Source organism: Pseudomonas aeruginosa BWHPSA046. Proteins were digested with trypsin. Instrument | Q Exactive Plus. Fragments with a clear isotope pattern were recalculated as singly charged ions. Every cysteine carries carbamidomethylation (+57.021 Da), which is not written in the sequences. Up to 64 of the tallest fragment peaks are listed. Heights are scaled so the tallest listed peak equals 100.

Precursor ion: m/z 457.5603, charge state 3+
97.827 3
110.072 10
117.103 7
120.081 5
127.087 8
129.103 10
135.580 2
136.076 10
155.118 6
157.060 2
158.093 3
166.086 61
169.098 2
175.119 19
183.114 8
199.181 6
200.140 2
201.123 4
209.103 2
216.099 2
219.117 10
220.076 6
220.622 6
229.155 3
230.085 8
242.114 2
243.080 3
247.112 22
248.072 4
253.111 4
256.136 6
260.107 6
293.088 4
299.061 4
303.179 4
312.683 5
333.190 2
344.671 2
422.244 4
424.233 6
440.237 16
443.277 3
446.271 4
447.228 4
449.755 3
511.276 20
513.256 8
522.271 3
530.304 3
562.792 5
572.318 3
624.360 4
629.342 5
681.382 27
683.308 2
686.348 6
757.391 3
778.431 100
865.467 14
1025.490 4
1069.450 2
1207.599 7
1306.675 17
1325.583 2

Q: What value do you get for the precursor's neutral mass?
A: Result 1369.659 Da; calc: (m/z − 1.00728) × 3.

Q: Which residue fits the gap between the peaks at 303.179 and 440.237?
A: A difference of 137.058 is observed; it matches histidine (H), residue mass 137.059.

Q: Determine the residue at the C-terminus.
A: That is arginine (R).

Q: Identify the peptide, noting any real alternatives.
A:
  VM[+15.9949]VCSPGLAHQR [0.99]

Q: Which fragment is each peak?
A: [(110.072, "Imm-H"), (158.093, "y1-NH3"), (175.119, "y1"), (183.114, "b2-CH4SO"), (209.103, "int. AH"), (219.117, "a2"), (220.076, "int. CS-CO"), (220.622, "y3²⁺"), (242.114, "int. SPG"), (247.112, "b2"), (248.072, "int. CS"), (256.136, "y4²⁺"), (260.107, "int. VC"), (303.179, "y2"), (312.683, "y5²⁺"), (424.233, "y8-H2O²⁺"), (440.237, "y3"), (511.276, "y4"), (513.256, "y9²⁺"), (562.792, "y10²⁺"), (624.360, "y5"), (681.382, "y6"), (778.431, "y7"), (865.467, "y8"), (1025.490, "y9"), (1207.599, "y11-CH4SO")]

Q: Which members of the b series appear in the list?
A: b2.

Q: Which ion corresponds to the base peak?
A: You are looking at y7 at m/z 778.431, which corresponds to the last 7 residues (PGLAHQR), charge 1+.

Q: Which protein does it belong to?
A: Arginine deiminase (arcA, P13981), residues 20 to 31.